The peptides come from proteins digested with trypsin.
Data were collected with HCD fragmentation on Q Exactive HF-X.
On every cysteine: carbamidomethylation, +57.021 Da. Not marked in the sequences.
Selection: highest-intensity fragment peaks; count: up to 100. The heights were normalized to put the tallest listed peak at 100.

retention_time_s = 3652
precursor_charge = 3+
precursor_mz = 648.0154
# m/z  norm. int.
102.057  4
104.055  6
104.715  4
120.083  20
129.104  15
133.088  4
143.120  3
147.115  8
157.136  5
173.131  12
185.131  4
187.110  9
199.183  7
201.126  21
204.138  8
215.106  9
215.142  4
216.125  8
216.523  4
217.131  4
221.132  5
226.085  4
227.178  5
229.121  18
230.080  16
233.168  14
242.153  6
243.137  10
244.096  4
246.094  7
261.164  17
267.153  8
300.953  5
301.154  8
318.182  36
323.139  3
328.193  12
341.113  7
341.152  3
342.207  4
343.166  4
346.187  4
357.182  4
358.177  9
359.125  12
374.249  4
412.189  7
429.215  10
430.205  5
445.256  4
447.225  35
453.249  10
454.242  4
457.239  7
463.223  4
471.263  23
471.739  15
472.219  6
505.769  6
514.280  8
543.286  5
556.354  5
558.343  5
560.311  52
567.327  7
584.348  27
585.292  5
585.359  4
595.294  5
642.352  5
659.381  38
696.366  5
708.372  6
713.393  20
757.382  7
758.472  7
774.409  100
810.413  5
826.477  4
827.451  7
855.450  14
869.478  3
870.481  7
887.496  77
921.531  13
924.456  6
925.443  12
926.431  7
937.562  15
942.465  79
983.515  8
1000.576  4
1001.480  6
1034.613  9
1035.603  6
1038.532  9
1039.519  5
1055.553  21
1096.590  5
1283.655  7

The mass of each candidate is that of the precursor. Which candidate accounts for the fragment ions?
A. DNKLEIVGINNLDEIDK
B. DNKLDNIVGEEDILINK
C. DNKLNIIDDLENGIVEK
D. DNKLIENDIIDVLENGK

D, DNKLIENDIIDVLENGK. Number of matched b and y ions: 7 for A, 4 for B, 7 for C and 18 for D.

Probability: 0.90
Peaks accounted for: Imm-E = 102.06, y1-H2O = 129.10, y1 = 147.12, y2-NH3 = 187.11, internal LI-CO = 199.18, internal DI-CO = 201.13, y2 = 204.14, internal DV = 215.11, internal IE-CO = 215.14, internal EN-H2O = 226.09, internal LI = 227.18, internal DI = 229.12, b2 = 230.08, internal IE = 243.14, internal EN = 244.10, y3-NH3 = 301.15, y3 = 318.18, internal IDV = 328.19, internal END-H2O = 341.11, b3-NH3 = 341.15, internal DII = 342.21, internal NDI = 343.17, internal IEN = 357.18, b3 = 358.18, internal END = 359.13, y4-H2O = 429.22, y4 = 447.23, b4-H2O = 453.25, b8-NH3^2 = 463.22, b4 = 471.26, b8^2 = 471.74, y5-NH3 = 543.29, a5 = 556.35, y5 = 560.31, b5-NH3 = 567.33, b5 = 584.35, y6-NH3 = 642.35, y6 = 659.38, b6-NH3 = 696.37, b6 = 713.39, y7-NH3 = 757.38, y7 = 774.41, b7-NH3 = 810.41, y8-H2O = 869.48, y8 = 887.50, b8-H2O = 924.46, b8-NH3 = 925.44, b8 = 942.47, y9 = 1000.58, b9-NH3 = 1038.53, b9 = 1055.55, b11 = 1283.66